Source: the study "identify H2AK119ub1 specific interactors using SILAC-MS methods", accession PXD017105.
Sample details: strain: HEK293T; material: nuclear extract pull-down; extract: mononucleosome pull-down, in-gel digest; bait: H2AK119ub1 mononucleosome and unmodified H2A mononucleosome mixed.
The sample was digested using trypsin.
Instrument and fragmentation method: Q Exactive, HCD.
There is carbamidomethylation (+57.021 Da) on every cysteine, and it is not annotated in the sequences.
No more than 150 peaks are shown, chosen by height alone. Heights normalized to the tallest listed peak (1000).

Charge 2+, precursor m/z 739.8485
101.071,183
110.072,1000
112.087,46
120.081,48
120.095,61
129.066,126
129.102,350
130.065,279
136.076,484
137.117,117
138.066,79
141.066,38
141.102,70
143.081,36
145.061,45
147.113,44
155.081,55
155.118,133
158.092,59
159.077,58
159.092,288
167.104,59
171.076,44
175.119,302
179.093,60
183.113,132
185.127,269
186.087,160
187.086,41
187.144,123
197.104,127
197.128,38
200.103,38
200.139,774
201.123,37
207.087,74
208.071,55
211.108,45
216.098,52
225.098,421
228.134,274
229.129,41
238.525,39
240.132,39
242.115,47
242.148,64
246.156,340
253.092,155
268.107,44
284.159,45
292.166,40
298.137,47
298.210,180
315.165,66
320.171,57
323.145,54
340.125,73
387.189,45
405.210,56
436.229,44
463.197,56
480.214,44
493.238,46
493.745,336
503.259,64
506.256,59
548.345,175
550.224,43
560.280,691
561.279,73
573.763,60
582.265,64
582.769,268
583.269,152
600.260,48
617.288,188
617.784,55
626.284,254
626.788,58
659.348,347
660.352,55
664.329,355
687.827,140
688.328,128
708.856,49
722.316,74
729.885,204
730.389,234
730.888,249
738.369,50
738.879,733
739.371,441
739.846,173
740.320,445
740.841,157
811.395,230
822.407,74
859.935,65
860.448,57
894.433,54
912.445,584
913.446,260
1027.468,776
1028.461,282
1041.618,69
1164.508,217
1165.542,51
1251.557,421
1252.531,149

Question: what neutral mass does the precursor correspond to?
1477.682 Da. Working: subtract the proton mass 1.00728 from the m/z, then multiply by 2.

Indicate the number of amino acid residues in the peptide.
Number of residues: 13.

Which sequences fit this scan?
1. NISHDTFGTTYGR[Label:13C(6)15N(4)] | 99%

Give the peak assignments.
110.072 immonium H, 120.081 immonium F, 136.076 immonium Y, 141.066 internal-GT-H2O, 159.077 internal-GT, 183.113 internal-IS-H2O, 185.127 y1, 197.104 internal-SH-CO, 200.139 a2, 201.123 internal-IS, 207.087 internal-SH-H2O, 211.108 b2-NH3, 225.098 internal-SH, 228.134 b2, 242.148 y2, 253.092 internal-HD, 298.137 b3-NH3, 315.165 b3, 340.125 internal-SHD, 405.210 y3, 506.256 y4, 550.224 b5-NH3, 573.763 y10-H2O^2+, 582.769 y10^2+, 583.269 y10^2+ 13C, 617.288 y11-H2O^2+, 617.784 y11-H2O^2+ 13C, 626.284 y11^2+, 626.788 y11^2+ 13C, 664.329 y6, 739.846 prec^2+, 811.395 y7, 894.433 y8-H2O, 912.445 y8, 913.446 y8 13C, 1027.468 y9, 1164.508 y10, 1251.557 y11

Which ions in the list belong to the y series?
y1, y2, y3, y4, y6, y7, y8, y9, y10 and y11.

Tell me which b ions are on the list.
b2 and b3.